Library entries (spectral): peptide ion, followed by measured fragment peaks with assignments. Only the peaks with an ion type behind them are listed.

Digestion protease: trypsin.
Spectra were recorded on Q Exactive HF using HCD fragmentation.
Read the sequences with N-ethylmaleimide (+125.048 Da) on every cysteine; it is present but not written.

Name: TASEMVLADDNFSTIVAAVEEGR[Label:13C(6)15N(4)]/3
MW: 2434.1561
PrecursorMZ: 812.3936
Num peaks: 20
171.11 11 internal-VA
173.09 10 b2
201.12 15 internal-VE-28
229.12 12 internal-VE
242.15 20 y2
300.16 16 y5^2
371.19 16 y3
500.24 25 y4
502.20 13 b5-18
520.21 14 b5
599.30 39 y5
601.27 15 b6-18
619.28 25 b6
670.34 68 y6
732.36 13 b7
741.38 99 y7
840.45 100 y8
953.53 23 y9
1054.58 23 y10
1141.61 27 y11
Match confidence: 0.99